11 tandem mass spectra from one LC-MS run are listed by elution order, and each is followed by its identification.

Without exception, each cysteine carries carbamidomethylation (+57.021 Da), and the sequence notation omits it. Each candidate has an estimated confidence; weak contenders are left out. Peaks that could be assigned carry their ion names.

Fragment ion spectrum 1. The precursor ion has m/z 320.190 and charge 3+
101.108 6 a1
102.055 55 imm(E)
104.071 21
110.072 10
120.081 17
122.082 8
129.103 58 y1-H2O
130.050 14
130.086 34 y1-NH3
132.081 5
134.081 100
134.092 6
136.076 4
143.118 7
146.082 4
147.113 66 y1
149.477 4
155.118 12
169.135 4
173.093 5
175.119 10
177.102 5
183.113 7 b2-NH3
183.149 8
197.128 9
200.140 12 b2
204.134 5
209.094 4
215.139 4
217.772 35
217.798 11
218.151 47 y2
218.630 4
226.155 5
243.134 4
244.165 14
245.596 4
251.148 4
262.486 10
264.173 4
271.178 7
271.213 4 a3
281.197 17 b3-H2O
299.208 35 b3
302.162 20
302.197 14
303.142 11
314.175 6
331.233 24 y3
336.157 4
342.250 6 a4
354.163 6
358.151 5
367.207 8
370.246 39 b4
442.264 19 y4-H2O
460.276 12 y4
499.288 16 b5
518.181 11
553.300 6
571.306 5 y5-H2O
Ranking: {"KAVAEELAK": "99%"}
Elemental formula: C42H75N11O14
Backbone bonds with an ion: 7 of 8
Measured neutral mass: 957.548 Da
Order not shown by the fragments: K1-A2

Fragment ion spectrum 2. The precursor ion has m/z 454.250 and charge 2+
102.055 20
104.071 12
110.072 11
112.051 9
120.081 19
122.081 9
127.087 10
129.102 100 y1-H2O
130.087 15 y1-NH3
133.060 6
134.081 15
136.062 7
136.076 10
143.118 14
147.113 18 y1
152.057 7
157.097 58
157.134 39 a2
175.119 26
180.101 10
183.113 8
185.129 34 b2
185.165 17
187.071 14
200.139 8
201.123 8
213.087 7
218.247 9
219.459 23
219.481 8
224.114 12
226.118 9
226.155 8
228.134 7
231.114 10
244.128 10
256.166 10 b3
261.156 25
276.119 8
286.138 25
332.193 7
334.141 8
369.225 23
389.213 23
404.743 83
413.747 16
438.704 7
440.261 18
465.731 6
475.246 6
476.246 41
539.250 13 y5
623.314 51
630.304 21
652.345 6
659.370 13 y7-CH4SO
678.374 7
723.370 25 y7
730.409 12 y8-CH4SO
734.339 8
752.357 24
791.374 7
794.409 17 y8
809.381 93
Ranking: {"IAAISM(ox)ASK": "90%"}
Elemental formula: C38H70N10O13S
Backbone bonds with an ion: 5 of 8
Measured neutral mass: 906.485 Da
Order not shown by the fragments: S5-S8

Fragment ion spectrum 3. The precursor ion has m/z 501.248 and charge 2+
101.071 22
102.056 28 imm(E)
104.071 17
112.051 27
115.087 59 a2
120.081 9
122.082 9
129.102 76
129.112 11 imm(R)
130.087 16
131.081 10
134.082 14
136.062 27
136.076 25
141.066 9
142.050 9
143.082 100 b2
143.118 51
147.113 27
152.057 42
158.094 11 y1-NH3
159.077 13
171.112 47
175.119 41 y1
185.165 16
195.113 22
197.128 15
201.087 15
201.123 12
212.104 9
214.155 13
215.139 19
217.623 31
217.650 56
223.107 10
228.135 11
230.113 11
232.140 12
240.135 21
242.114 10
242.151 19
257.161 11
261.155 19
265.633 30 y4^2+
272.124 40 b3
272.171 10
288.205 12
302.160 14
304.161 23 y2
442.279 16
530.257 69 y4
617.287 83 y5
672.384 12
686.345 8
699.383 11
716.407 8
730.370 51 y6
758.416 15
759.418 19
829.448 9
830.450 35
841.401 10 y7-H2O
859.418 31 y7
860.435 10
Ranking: {"AAELSPEER": "99%"}
Elemental formula: C41H68N12O17
Backbone bonds with an ion: 6 of 8
Measured neutral mass: 1000.481 Da
Order not shown by the fragments: P6-E7

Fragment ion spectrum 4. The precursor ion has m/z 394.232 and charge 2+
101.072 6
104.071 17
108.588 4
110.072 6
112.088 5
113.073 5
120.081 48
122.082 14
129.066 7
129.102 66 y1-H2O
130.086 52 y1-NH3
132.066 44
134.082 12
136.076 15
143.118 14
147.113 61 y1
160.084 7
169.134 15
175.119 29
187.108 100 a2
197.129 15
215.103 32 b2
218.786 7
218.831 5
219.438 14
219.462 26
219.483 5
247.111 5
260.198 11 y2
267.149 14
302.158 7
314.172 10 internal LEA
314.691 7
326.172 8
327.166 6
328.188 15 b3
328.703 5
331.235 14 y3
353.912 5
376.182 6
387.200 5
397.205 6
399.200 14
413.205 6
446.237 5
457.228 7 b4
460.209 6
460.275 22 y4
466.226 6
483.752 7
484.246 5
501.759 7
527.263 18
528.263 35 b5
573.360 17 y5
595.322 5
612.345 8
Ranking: {"DVLEAIK": "95%"}
Elemental formula: C35H62N8O12
Backbone bonds with an ion: 5 of 6
Measured neutral mass: 786.449 Da
Order not shown by the fragments: D1-V2

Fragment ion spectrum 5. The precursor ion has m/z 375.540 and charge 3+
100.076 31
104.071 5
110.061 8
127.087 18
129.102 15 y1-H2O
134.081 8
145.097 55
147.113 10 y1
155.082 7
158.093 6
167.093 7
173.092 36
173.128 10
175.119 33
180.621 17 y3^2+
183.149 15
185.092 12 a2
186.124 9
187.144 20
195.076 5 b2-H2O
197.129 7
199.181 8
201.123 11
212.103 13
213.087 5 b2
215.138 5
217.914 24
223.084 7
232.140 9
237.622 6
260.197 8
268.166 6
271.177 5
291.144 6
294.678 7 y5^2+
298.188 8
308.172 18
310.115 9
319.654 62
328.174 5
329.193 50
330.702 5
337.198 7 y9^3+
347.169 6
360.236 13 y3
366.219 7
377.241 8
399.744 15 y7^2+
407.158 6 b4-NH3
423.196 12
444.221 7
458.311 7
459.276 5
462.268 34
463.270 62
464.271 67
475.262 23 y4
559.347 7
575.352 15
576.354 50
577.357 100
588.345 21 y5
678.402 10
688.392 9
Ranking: {"DPNPIIDGRK": "90%"}
Elemental formula: C48H81N15O16
Backbone bonds with an ion: 7 of 9
Measured neutral mass: 1123.598 Da
Order not shown by the fragments: P4-I5, G8-R9

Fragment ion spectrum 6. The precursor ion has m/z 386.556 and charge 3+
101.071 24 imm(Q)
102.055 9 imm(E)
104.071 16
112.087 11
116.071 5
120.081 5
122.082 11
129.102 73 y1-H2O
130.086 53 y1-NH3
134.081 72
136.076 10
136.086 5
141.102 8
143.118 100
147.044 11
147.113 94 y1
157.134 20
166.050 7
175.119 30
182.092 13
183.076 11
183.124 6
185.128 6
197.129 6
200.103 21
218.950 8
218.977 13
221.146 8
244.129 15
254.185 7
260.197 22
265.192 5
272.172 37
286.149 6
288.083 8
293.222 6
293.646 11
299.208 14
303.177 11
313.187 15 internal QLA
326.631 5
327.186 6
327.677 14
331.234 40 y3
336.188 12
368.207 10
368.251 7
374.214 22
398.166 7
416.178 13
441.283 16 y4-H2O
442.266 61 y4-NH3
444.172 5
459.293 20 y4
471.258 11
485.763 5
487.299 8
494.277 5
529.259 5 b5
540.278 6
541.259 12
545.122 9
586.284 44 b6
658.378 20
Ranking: {"SLEAQGLQLAK": "95%"}
Elemental formula: C50H88N14O17
Backbone bonds with an ion: 5 of 10
Measured neutral mass: 1156.646 Da
Order not shown by the fragments: S1-Q5, L9-A10

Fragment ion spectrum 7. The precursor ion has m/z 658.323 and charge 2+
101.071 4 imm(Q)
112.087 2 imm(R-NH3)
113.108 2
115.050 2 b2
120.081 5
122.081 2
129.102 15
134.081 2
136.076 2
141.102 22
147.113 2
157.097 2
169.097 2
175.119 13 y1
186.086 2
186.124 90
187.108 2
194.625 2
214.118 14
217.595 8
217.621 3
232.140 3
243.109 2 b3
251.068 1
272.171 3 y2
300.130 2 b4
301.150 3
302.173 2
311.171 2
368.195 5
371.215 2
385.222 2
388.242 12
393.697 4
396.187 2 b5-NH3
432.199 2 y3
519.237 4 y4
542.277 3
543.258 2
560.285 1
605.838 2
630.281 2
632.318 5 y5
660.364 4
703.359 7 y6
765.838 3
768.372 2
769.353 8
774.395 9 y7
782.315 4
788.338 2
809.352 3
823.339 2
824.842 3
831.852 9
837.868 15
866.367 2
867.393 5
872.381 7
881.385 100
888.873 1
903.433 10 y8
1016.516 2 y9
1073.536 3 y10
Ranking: {"GGQGLEAALSCPR": "90%"}
Elemental formula: C53H90N18O19S
Backbone bonds with an ion: 11 of 12
Measured neutral mass: 1314.631 Da
Order not shown by the fragments: none

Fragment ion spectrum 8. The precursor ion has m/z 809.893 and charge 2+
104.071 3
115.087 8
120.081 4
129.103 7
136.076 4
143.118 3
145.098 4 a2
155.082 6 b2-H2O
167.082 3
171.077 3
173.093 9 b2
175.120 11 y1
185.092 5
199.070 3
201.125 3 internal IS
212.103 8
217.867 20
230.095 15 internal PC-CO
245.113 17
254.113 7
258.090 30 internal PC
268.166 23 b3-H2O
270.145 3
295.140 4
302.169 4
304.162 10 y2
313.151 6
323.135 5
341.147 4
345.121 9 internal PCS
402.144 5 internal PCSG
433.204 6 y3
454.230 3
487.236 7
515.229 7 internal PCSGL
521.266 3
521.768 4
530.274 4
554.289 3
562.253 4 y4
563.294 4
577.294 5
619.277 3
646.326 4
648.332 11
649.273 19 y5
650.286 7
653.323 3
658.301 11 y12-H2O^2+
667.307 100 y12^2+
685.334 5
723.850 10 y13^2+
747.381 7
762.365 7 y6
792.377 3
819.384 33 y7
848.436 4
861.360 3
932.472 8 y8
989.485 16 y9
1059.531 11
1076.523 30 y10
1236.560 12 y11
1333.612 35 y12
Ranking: {"ATLPCSGLGISEEER": "99%"}
Elemental formula: C66H111N19O26S
Backbone bonds with an ion: 13 of 14
Measured neutral mass: 1617.771 Da
Order not shown by the fragments: A1-T2

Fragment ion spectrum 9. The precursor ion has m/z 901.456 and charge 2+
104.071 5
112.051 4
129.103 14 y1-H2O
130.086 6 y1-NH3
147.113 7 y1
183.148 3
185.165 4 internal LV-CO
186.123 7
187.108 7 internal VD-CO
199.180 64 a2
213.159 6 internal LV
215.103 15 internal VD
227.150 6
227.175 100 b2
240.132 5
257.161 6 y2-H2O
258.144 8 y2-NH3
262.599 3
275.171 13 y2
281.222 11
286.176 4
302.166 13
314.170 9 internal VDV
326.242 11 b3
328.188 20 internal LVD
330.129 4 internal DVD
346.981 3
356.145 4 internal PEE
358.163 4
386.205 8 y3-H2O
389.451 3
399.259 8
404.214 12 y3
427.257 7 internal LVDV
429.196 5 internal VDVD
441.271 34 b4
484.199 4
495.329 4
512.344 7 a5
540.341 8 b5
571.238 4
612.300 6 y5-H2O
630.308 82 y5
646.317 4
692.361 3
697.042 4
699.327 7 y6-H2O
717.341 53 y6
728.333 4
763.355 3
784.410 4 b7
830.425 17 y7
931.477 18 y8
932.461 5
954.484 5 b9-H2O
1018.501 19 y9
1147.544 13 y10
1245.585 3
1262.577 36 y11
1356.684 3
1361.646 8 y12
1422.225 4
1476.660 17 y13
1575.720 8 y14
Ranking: {"LLVDVDESTLSPEEQK": "99%"}
Elemental formula: C77H128N18O31
Backbone bonds with an ion: 13 of 15
Measured neutral mass: 1800.897 Da
Order not shown by the fragments: P12-E13

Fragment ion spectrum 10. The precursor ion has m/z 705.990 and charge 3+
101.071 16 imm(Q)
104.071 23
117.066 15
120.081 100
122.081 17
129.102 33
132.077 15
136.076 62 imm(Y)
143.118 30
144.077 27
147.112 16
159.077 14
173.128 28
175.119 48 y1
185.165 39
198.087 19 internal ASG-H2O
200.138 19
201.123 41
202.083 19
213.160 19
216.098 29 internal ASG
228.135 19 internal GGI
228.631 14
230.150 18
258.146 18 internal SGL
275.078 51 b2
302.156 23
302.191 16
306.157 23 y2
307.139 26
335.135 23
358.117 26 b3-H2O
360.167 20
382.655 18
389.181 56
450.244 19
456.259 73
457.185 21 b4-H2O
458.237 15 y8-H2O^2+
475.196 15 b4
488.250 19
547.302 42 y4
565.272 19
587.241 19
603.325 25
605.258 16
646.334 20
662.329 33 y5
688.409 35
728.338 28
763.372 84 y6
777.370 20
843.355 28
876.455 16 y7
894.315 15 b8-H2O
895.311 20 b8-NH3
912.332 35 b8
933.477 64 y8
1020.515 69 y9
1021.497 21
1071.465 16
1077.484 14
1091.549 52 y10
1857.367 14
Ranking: {"NCTVYCGGIASGLTDQLMR": "99%"}
Elemental formula: C86H142N26O30S3
Backbone bonds with an ion: 12 of 18
Measured neutral mass: 2114.948 Da
Order not shown by the fragments: N1-C2, T3-V4, Y5-G8, Q16-L17

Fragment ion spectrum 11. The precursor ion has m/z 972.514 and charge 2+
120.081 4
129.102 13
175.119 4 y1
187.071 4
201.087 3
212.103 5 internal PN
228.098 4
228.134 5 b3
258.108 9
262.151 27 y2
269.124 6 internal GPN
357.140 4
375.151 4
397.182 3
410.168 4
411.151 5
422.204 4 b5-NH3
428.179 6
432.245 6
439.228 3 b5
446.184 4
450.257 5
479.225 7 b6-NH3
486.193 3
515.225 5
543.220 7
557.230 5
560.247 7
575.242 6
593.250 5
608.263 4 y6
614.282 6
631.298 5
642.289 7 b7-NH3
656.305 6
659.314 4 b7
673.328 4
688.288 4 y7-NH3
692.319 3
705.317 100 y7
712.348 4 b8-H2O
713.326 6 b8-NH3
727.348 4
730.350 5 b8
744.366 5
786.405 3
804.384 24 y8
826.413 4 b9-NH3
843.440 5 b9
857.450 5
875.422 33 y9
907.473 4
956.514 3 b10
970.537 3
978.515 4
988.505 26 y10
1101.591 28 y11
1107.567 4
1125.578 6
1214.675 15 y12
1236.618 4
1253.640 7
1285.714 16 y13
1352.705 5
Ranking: {"VAGPNGYAILLAVPGSSDSR": "99%"}
Elemental formula: C85H138N24O28
Backbone bonds with an ion: 12 of 19
Measured neutral mass: 1943.013 Da
Order not shown by the fragments: V1-G3, P4-N5, G6-Y7, G15-D18

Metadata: The sample was obtained from Homo sapiens. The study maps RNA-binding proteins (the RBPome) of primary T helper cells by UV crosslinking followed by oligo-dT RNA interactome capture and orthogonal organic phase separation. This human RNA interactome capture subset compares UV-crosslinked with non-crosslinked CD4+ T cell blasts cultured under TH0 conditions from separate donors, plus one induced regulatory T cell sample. Experimental condition: material: CD4+ T helper cells (TH0 culture); treatment: UV crosslinking; extract: oligo-dT RNA interactome capture eluate, RNase treated. The digesting enzyme was trypsin. Spectra from Q Exactive HF, fragmentation method HCD.